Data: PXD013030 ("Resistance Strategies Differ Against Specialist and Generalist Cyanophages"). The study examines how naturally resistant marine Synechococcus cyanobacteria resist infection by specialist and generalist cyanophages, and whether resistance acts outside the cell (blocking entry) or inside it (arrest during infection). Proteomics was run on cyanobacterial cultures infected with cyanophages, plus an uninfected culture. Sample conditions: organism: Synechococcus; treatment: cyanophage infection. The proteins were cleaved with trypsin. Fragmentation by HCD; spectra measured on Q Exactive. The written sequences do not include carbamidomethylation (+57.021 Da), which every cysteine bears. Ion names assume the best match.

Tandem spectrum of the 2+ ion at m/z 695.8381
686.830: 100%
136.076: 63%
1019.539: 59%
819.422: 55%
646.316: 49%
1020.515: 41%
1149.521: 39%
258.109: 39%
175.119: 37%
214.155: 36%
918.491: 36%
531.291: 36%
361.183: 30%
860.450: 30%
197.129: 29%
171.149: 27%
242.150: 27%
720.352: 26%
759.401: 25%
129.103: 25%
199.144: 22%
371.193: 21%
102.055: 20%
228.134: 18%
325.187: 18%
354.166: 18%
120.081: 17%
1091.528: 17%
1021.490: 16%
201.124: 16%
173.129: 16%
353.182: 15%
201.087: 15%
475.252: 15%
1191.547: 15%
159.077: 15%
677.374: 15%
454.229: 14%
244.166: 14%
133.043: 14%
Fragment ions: [(175.119, "y1 +R"), (361.183, "y3 +GE"), (531.291, "y5 +GI"), (646.316, "y6 +N(+0.98)"), (759.401, "y7 +I"), (860.450, "y8 +T"), (1149.521, "y10 +EC"), (242.150, "b2 +QL"), (371.193, "b3 +E"), (353.182, "b3-H2O"), (354.166, "b3-NH3"), (214.155, "a2"), (686.830, "parent-H2O^2"), (228.134, "int. GIG"), (102.055, "imm(E)"), (133.043, "imm(C(cam))")]
Peptide call: QLECTIN(+0.98)GIGER (almost certain, 99%)
Mass error: +4.2 ppm; Intensity explained: 45%; Cleavages seen: 8 of 11; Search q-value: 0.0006; Observed mass: 1389.662 Da